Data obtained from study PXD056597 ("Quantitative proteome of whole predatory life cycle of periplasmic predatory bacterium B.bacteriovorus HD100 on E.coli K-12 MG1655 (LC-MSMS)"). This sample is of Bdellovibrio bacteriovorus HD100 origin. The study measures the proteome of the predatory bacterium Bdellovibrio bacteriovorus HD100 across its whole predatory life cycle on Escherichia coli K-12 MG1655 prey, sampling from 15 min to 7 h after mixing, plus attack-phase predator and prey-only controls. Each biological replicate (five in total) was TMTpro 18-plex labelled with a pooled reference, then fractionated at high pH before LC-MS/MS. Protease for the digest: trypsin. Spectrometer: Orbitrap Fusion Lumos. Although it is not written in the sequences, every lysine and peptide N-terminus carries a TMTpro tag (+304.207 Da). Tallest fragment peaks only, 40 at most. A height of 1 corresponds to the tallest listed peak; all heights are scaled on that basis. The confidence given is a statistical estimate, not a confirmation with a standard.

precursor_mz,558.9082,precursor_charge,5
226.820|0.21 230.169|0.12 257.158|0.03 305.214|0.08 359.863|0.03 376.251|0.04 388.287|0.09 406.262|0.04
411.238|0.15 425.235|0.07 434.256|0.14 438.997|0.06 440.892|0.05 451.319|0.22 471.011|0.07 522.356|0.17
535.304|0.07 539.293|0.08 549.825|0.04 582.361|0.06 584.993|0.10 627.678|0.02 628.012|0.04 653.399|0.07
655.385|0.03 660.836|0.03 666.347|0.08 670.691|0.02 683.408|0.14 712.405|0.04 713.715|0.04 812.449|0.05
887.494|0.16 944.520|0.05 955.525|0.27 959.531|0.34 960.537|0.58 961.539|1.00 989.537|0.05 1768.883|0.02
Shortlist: {"AHAAGHIDQDKQEQMAK": 0.99}
PTMs: only the fixed ones; Intensity explained: 23%; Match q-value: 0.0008; Residues the ladder does not order: I7-D8, Q9-D10
Peak assignments: 257.158 -> b2++, 305.214 -> whole tag, 359.863 -> b8+++, 376.251 -> b1+, 425.235 -> b6++, 440.892 -> b10+++, 451.319 -> y1+, 522.356 -> y2+, 539.293 -> b8++, 584.993 -> b11+++, 627.678 -> b12+++, 628.012 -> b12+++ isotope, 653.399 -> y3+, 655.385 -> b4+, 660.836 -> b10++, 670.691 -> b13+++, 712.405 -> b5+